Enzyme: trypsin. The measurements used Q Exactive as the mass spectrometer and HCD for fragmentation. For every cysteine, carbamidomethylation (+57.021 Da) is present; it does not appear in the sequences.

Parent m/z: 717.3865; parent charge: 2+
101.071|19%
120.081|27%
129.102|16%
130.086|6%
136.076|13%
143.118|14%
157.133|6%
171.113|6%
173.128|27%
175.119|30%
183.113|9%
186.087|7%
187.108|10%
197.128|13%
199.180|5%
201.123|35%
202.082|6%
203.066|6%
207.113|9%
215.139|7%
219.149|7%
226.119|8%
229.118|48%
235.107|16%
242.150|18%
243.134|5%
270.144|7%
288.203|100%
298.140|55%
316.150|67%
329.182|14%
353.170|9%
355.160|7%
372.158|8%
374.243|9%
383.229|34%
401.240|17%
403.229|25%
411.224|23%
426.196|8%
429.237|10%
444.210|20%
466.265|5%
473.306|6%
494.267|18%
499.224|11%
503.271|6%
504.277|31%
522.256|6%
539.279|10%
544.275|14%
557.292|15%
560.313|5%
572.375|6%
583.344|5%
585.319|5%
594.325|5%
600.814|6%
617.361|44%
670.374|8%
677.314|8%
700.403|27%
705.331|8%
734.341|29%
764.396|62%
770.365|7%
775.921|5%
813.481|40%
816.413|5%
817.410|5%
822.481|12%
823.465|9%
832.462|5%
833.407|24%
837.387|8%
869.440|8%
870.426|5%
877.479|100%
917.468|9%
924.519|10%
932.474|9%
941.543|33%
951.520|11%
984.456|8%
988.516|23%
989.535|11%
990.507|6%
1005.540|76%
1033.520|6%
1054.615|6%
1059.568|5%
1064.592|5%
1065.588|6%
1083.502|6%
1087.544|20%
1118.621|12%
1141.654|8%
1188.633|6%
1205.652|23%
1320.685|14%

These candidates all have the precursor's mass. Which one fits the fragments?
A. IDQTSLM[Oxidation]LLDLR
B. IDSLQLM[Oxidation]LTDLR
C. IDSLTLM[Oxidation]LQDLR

The answer is B.

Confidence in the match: 0.99
Assigned peaks: 101.071 -> Imm-Q, 175.119 -> y1, 197.128 -> int. LT-H2O, 201.123 -> a2, 203.066 -> int. DS, 215.139 -> int. LT, 229.118 -> b2, 242.150 -> int. LQ, 288.203 -> y2, 298.140 -> b3-H2O, 316.150 -> b3, 329.182 -> int. SLQ, 401.240 -> a4, 403.229 -> y3, 411.224 -> b4-H2O, 429.237 -> b4, 444.210 -> int. DSLQ, 494.267 -> y8-H2O++, 503.271 -> y8++, 504.277 -> y4, 539.279 -> b5-H2O, 557.292 -> b5, 594.325 -> y10-H2O++, 617.361 -> y5, 670.374 -> b6, 764.396 -> y6, 813.481 -> y7-CH4SO, 817.410 -> b7, 877.479 -> y7, 941.543 -> y8-CH4SO, 988.516 -> y8-NH3, 1005.540 -> y8, 1118.621 -> y9, 1141.654 -> y10-CH4SO, 1188.633 -> y10-NH3, 1205.652 -> y10, 1320.685 -> y11